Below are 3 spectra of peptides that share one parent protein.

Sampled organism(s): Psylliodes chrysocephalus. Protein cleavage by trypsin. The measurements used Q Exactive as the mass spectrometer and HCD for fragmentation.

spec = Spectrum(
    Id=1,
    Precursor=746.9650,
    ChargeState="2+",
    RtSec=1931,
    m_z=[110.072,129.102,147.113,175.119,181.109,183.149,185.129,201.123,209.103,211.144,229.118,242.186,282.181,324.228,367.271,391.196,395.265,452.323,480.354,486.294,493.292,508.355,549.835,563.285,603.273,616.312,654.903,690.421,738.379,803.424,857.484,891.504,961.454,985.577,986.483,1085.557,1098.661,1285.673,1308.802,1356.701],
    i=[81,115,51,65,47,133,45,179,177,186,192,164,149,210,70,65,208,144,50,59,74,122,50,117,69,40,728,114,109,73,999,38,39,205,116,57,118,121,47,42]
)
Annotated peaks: y1 +R 175.119 | y9 857.484 | y10 +K 985.577 | y10(2+) 493.292 | y11 +L 1098.661 | y11(2+) 549.835 | y13 +PI 1308.802 | y13(2+) 654.903 | y14(2+) +A 690.421 | b2 +IA 185.129 | b3 +P 282.181 | b4 +I 395.265 | b5 +L 508.355 | a4 367.271 | a5 480.354 | int. PI-28 183.149 | int. VT 201.123 | int. PI 211.144 | int. LK 242.186 | int. PIL 324.228 | int. PILK 452.323
Suggested sequence: IAPILKPGAGVVTTR
Estimated probability: 99%
Runners-up: none in contention

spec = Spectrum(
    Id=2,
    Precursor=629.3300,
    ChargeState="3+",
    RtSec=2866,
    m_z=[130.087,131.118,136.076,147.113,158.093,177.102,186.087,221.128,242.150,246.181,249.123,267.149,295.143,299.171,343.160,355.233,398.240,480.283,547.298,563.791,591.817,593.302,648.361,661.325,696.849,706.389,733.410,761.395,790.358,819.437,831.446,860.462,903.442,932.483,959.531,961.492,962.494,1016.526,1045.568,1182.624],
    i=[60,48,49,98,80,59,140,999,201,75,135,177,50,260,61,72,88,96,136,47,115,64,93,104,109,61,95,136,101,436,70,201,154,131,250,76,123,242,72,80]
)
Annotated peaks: y1 +K 147.113 | y2 +V 246.181 | y4 +YA 480.283 | y8 932.483 | y9 +I 1045.568 | y10 +H 1182.624 | y10(2+) 591.817 | y11(2+) +I 648.361 | y13(2+) +GI 733.410 | y15(2+) +GD 819.437 | b2 +TF 249.123 | y1-17 130.087 | a2 221.128 | int. GDGI 343.160 | imm(Y) 136.076
Suggested sequence: TFGDGIIHISHIDYAVK
Estimated probability: 99%
Runners-up: none in contention
Likely interfering peptide: NAIVVVDGAPFR [z=2] - b2 186.087 | b3 299.171 | b4 398.240 | y5 547.298 | y7 761.395 | y8 860.462 | y9 959.531

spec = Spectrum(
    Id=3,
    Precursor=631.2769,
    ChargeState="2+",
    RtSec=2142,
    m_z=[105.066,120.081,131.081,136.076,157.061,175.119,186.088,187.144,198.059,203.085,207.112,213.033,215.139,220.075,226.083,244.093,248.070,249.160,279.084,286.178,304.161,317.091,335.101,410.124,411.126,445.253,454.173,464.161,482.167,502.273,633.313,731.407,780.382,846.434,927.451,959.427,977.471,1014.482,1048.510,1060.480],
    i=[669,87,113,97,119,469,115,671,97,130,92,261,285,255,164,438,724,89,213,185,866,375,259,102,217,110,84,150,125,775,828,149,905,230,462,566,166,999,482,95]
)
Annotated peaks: y1 +R 175.119 | y4 +GNV 445.253 | y5 +G 502.273 | y6 +M 633.313 | y7 +F 780.382 | y8 +F 927.451 | y9 +S 1014.482 | b2 +SC(+57.02) 248.070 | b3 +S 335.101 | b4 +F 482.167 | b3-18 317.091 | b4-18 464.161 | a2 220.075 | a4 454.173 | imm(F) 120.081
Suggested sequence: SC(+57.02)SFFMGGNVR
Estimated probability: 99%
Runners-up: none in contention

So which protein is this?
Acetyl-CoA hydrolase (PSYICH_LOCUS1176, A0A9P0CIF1).

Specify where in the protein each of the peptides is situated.
SCSFFMGGNVR (115-125), TFGDGIIHISHIDYAVK (200-216), IAPILKPGAGVVTTR (408-422).

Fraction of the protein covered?
Of the 475 residues in the protein, the peptides cover 43, or 9%.